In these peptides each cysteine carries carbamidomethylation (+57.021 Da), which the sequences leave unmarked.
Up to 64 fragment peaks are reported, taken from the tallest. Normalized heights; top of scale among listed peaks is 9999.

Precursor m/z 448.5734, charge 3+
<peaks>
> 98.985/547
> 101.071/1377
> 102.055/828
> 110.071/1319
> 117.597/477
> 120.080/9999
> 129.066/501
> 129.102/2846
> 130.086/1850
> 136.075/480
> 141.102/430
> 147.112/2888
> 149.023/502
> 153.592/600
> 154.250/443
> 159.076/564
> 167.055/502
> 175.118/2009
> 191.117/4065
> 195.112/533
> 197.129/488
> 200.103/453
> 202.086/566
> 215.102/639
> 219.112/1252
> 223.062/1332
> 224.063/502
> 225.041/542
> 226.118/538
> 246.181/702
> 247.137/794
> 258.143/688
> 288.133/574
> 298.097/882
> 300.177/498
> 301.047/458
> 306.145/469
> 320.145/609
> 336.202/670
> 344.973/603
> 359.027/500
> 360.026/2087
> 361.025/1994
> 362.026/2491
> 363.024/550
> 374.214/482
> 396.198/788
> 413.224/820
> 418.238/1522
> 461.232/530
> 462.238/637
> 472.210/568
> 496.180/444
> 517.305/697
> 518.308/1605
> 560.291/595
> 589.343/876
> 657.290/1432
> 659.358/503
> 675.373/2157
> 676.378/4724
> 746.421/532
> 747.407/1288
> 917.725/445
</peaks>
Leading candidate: QRGAEDAQQLVK selected as M+1 (confidence 80%); other (confidence 20%)
Measured neutral mass: 1342.698 Da (M+1 peak)
Fragment matches: 147.112 = y1+, 129.102 = y1-H2O+, 130.086 = y1-NH3+, 657.290 = b6+, 101.071 = a1+, 102.055 = Imm-E, 413.224 = b4+, 396.198 = b4-NH3+, 246.181 = y2+, 320.145 = b6-H2O++

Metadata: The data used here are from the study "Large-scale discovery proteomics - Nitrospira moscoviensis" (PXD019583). Sample species: Nitrospira moscoviensis. Sample conditions: run type: fraction series; strain: M-1; genome: NZ_CP011801.1; material: cells; medium: NOB mineral salts medium with nitrite; setting: membrane bioreactor, steady state; extract: soluble protein fraction, high pH reversed-phase fractionated; fraction: high pH fraction 8. Proteolysis was carried out with trypsin. Data were collected on Q Exactive.